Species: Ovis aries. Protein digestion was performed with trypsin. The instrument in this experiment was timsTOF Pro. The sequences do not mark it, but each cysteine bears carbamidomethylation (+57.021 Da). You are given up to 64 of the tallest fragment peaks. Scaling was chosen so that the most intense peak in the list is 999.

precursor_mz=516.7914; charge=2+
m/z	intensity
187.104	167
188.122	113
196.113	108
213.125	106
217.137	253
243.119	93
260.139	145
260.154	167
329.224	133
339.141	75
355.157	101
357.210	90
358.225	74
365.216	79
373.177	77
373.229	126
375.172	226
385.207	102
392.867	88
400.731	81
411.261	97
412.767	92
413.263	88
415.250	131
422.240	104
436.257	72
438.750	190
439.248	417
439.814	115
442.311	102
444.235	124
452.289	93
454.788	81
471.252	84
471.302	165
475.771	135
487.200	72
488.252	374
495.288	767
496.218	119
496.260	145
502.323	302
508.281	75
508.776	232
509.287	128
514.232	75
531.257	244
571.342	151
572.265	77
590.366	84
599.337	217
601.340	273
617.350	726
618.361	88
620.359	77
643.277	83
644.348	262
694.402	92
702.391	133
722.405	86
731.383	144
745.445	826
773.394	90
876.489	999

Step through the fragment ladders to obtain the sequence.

The precursor, m/z 516.7914 with charge state 2+, has neutral mass 1031.568 Da.

In the y series, reading runs from the C-terminus and begins at water plus a proton (19.018):
y ion 502.323: +483.305 = a gap, left open
y ion 617.350: +115.027 = D
y ion 745.445: +128.095 = K
y ion 876.489: +131.044 = M
Delta mass, final y ion to intact peptide (MH+): 156.09 = maybe R, or G + V; order not shown

Here is the b series, read from the N-terminus and starting from a proton (1.007):
b ion 531.257: +530.250 = a gap, left open
b ion 644.348: +113.091 = L/I
Spacing between the final b ion and MH+ minus water: 370.22 = a gap, left open

These singly charged ions give only part of the sequence: (156.09 Da)MKDL(370.22 Da). Mass does not tell L from I, so L stands for either.

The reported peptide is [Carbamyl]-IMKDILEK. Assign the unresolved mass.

- [Carbamyl]-I: calculated 156.090, observed 156.09
- LEK: calculated 370.222, observed 370.22
The whole peptide comes to 1031.569 Da, against 1031.568 measured.

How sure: very likely
Ions assigned: 876.489: y7 | 745.445: y6 | 617.350: y5 | 488.252: int. MKDI | 502.323: y4 | 644.348: b5 | 531.257: b4 | 375.172: int. MKD | 599.337: y5-H2O | 438.750: y7++ | 260.139: a2 | 373.229: y6++ | 508.281: parent-NH3++ | 514.232: b4-NH3